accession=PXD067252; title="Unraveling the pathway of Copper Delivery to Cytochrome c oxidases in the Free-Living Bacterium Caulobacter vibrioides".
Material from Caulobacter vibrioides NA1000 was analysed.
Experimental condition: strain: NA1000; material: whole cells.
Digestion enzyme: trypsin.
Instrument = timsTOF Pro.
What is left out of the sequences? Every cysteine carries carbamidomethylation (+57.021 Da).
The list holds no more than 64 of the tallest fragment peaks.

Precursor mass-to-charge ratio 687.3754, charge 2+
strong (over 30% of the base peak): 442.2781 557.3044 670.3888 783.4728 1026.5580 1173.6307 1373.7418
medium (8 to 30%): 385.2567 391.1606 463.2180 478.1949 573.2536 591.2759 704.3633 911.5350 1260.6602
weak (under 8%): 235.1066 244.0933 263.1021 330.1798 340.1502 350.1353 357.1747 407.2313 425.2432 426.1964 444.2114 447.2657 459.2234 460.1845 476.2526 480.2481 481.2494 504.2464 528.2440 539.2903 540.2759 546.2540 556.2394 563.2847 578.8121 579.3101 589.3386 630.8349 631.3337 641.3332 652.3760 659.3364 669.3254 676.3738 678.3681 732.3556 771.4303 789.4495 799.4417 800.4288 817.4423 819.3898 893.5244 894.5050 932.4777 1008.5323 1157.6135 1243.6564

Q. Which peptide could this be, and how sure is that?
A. LSFDQLLDGPIR (0.99)

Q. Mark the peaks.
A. 670.3888 y6, 442.2781 y4, 557.3044 y5, 783.4728 y7, 1026.5580 y9, 1373.7418 prec, 1173.6307 y10, 911.5350 y8, 591.2759 b5, 391.1606 int FDQ, 463.2180 b4, 704.3633 b6, 385.2567 y3, 1260.6602 y11, 478.1949 int SFDQ, 350.1353 int SFD, 894.5050 y8-NH3, 330.1798 b3-H2O, 678.3681 prec-H2O++, 504.2464 int FDQL, 563.2847 a5, 893.5244 y8-H2O, 817.4423 b7, 447.2657 y8-H2O++, 932.4777 b8, 631.3337 y11++ isotope, 357.1747 int DQL, 630.8349 y11++, 263.1021 int FD, 789.4495 a7, 652.3760 y6-H2O, 539.2903 y5-H2O, 540.2759 y5-NH3, 244.0933 int DQ, 235.1066 int SF, 799.4417 b7-H2O

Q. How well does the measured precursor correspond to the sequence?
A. theoretical_mz=687.3748; error=+0.9 ppm.

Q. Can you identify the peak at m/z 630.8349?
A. It is y11++ at m/z 630.8349: the last 11 residues (SFDQLLDGPIR), charge 2+.